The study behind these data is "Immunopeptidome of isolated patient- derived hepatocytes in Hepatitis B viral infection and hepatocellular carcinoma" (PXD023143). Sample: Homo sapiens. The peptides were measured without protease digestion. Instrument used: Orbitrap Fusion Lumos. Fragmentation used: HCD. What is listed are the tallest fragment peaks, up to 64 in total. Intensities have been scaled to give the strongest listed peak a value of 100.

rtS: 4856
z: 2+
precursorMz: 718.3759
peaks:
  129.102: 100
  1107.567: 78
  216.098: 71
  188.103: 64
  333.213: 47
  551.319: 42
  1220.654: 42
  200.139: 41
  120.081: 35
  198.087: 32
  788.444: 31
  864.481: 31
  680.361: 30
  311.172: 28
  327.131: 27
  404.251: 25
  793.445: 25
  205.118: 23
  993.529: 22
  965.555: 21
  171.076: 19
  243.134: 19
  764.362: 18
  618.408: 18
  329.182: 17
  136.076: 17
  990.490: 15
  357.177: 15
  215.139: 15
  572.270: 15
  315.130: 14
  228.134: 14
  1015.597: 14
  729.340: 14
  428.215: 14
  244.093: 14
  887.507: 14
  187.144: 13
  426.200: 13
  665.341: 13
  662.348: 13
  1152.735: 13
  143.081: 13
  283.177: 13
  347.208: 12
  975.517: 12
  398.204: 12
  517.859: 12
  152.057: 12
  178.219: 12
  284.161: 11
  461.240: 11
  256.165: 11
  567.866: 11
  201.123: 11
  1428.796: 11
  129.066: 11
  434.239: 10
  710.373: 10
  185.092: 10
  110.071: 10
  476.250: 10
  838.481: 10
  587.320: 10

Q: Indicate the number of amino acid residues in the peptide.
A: It has 13 residues.

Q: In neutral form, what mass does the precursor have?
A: 1434.737 Da = 2 × (m/z − 1.00728).

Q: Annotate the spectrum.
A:
205.118 → y2
333.213 → y3
404.251 → y4
551.319 → y5
680.361 → y6
793.445 → y7
864.481 → y8
993.529 → y9
1107.567 → y10
1220.654 → y11
216.098 → b2
329.182 → b3
572.270 → b5
662.348 → y6-H2O
975.517 → y9-H2O
198.087 → b2-H2O
311.172 → b3-H2O
426.200 → b4-NH3
188.103 → a2
187.144 → int. TL-CO
200.139 → int. AK
215.139 → int. TL
228.134 → int. LN
243.134 → int. LE
244.093 → int. NE
315.130 → int. NEA
347.208 → int. FAK
357.177 → int. LNE
428.215 → int. LNEA
434.239 → int. FAKS
461.240 → int. ALEF
476.250 → int. EFAK
120.081 → Imm-F

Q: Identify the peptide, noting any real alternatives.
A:
#1 NTLNEALEFAKSV 99%

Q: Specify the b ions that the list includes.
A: b2, b3 and b5.

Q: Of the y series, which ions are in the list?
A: y2, y3, y4, y5, y6, y7, y8, y9, y10 and y11.

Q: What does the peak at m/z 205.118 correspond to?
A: m/z 205.118, ion y2, the last 2 residues (SV), charge 1+.